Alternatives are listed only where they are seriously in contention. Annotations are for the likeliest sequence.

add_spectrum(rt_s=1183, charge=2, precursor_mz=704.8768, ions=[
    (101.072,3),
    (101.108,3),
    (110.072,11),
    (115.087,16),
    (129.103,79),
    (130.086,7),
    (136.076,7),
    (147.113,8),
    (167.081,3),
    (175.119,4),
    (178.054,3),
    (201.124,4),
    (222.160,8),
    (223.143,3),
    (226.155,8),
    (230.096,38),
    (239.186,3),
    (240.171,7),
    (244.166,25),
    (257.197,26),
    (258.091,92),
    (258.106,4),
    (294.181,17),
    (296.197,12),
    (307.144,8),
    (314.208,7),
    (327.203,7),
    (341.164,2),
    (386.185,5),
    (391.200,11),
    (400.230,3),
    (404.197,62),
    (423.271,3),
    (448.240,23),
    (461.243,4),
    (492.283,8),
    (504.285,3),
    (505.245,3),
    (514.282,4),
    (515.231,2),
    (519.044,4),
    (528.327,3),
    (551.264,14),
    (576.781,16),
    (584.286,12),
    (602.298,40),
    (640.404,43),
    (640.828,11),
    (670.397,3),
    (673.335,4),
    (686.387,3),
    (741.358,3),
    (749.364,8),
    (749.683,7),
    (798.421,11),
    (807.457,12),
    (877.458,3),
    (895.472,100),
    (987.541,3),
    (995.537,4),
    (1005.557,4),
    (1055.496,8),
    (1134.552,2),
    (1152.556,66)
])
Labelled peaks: 147.11 is y1; 307.14 is y2; 404.20 is y3; 505.25 is y4; 602.30 is y5; 798.42 is y7; 895.47 is y8; 448.24 is y8^2; 1055.50 is y9; 1152.56 is y10; 576.78 is y10^2; 640.83 is y11^2; 257.20 is b2; 514.28 is b4; 807.46 is b7; 1005.56 is b9; 129.10 is y1-H2O; 130.09 is y1-NH3; 386.19 is y3-H2O; 584.29 is y5-H2O; 391.20 is y7-NH3^2; 877.46 is y8-H2O; 1134.55 is y10-H2O; 239.19 is b2-H2O; 240.17 is b2-NH3; 987.54 is b9-H2O; 101.11 is a1; 226.16 is int. KP; 230.10 is int. PC(+57.02)-CO; 258.09 is int. PC(+57.02); 294.18 is int. PPV; 492.28 is int. PPVPT; 551.26 is int. PC(+57.02)PPV
Peptide candidates: {"KKPC(+57.02)PPVPTPC(+57.02)K": 0.99}
Monoisotopic mass: 1407.7367 Da
Intensity explained: 77%
Neutral mass: 1407.739 Da
Order not shown by the fragments: P6-V7

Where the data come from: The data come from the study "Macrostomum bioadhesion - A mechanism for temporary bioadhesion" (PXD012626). organism=Macrostomum lignano. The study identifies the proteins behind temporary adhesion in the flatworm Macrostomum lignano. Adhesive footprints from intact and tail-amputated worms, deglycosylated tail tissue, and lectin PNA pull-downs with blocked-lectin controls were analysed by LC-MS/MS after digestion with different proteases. Proteins were digested with trypsin. Recorded with HCD fragmentation (instrument: Q Exactive).